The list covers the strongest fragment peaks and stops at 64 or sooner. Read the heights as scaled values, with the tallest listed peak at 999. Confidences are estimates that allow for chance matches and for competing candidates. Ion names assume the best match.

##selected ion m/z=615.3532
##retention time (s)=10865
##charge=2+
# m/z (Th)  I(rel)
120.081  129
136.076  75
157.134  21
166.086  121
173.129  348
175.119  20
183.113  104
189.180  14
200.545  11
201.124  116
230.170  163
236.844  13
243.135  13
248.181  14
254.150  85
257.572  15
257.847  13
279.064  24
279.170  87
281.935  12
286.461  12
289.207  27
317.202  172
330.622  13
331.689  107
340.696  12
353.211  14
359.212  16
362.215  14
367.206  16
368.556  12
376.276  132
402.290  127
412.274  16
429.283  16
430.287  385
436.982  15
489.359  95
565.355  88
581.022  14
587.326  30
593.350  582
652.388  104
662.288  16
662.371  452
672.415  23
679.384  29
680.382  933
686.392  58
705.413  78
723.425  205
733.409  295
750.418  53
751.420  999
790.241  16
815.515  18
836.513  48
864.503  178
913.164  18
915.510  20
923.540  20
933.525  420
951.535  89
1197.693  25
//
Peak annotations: [(120.081, "imm. F"), (136.076, "imm. Y"), (166.086, "y1"), (173.129, "internal IS-CO"), (183.113, "internal IS-H2O"), (201.124, "internal IS"), (230.170, "intact tag"), (279.170, "y2"), (289.207, "a1"), (317.202, "b1"), (402.290, "a2"), (412.274, "b2-H2O"), (430.287, "b2"), (565.355, "a3"), (593.350, "b3"), (652.388, "a4"), (662.371, "b4-H2O"), (680.382, "b4"), (723.425, "a5"), (733.409, "b5-H2O"), (751.420, "b5"), (836.513, "a6"), (864.503, "b6"), (923.540, "a7"), (933.525, "b7-H2O"), (951.535, "b7")]
Rank 1: [TMT6plex]-SLYSAISLF (0.99)
Theoretical neutral mass: 1228.6906 Da
Precursor mass error: +1.0 ppm
Explained intensity: 85%
Bond coverage: 8 of 8
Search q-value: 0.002
From protein: Asporin (ASPN, Q9BXN1)
Location: 342-350
Protein's organism: Homo sapiens
Measured neutral mass: 1228.692 Da
Specificity: one end was not made by the enzyme
Order taken from the database: none

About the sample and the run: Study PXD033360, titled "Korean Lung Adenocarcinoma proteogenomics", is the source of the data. Species of origin: Homo sapiens. Recorded for this sample: material: lung tissue; clinical group: never-smoker lung adenocarcinoma without EGFR or ALK alteration; extract: tryptic peptides, high-pH reversed-phase fraction, global proteome; fraction: 23. Cleavage enzyme: trypsin. Data were collected with HCD fragmentation on Q Exactive.